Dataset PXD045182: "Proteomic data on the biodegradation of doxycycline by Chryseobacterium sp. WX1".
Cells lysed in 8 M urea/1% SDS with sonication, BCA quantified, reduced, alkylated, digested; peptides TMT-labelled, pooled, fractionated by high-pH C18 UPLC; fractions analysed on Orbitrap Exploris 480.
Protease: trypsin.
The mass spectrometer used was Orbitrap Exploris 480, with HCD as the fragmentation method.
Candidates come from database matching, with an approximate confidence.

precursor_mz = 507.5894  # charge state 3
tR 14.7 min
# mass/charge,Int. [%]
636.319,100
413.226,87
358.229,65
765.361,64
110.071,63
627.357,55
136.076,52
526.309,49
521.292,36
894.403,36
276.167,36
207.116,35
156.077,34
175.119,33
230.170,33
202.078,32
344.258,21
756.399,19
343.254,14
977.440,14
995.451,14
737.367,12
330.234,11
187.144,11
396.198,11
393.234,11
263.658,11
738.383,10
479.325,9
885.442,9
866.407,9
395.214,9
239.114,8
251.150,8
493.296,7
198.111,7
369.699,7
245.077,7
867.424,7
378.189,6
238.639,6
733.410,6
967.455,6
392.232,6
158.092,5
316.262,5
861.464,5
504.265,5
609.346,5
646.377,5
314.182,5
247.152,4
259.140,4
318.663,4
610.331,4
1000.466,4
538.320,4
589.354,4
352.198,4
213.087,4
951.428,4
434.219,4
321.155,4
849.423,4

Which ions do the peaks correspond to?
175.119 is y(1), 276.167 is y(2), 413.226 is y(3), 207.116 is y(3)²⁺, 526.309 is y(4), 263.658 is y(4)²⁺, 627.357 is y(5), 314.182 is y(5)²⁺, 756.399 is y(6), 885.442 is y(7), 1000.466 is y(8), 358.229 is b(1), 521.292 is b(2), 636.319 is b(3), 765.361 is b(4), 894.403 is b(5), 995.451 is b(6), 158.092 is y(1)-NH3, 259.140 is y(2)-NH3, 395.214 is y(3)-H2O, 396.198 is y(3)-NH3, 198.111 is y(3)-H2O²⁺, 609.346 is y(5)-H2O, 610.331 is y(5)-NH3, 738.383 is y(6)-H2O, 369.699 is y(6)-H2O²⁺, 867.424 is y(7)-H2O, 434.219 is y(7)-H2O²⁺, 504.265 is b(2)-NH3, 977.440 is b(6)-H2O, 330.234 is a(1), 493.296 is a(2), 737.367 is a(4), 866.407 is a(5), 967.455 is a(6), 239.114 is HT internal, 245.077 is DE internal, 251.150 is LH internal, 352.198 is TLH internal, 110.071 is immonium H, 136.076 is immonium Y, 230.170 is cleaved tag

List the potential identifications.
[+229.1629]-QYDEETLHTR
Estimated confidence: 0.99
Other contenders: none close

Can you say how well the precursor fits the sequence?
Calc. m/z 507.5896, error -0.4 ppm.

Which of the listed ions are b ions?
b1, b2, b3, b4, b5 and b6.

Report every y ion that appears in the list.
y1, y2, y3, y4, y5, y6, y7 and y8.